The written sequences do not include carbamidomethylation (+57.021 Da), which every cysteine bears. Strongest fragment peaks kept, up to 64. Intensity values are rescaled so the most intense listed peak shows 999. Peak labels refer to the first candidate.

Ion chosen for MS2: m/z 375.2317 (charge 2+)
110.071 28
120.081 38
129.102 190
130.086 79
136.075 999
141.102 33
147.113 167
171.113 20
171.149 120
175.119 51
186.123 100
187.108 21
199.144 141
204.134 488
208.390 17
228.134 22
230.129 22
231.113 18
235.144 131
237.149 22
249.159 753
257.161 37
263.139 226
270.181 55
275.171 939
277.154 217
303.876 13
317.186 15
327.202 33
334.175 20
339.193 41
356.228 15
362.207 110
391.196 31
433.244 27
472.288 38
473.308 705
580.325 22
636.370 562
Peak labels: 136.075 is imm(Y); 275.171 is y3; 249.159 is a2; 473.308 is y5; 636.370 is y6; 204.134 is y2; 263.139 is int(YV); 277.154 is b2; 129.102 is y1-H2O; 147.113 is y1; 199.144 is int(VV); 235.144 is int(YV-CO); 171.149 is int(VV-CO); 362.207 is int(YVV); 186.123 is y2-H2O; 130.086 is y1-NH3; 270.181 is int(VVA); 257.161 is y3-H2O; 327.202 is int(VVAG); 433.244 is int(YVVA); 228.134 is int(VAG); 187.108 is y2-NH3; 171.113 is int(VA); 356.228 is y4-H2O
Top hit: IYVVAGK 95%
Mods: none
Chemical formula: C36H60N8O9
Calculated monoisotopic mass: 748.4483 Da
Precursor error: +0.7 ppm
Matched intensity: 94%
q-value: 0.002
Measured neutral mass: 748.449 Da
Residues whose order the peaks leave open: none

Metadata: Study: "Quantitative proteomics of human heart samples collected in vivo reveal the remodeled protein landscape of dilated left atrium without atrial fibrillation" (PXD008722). Sample: Homo sapiens. Experimental condition: material: right atrium biopsy; clinical group: mitral valve regurgitation; fraction: 6. The digestion used trypsin. MS2 spectra: HCD, acquired on Q Exactive.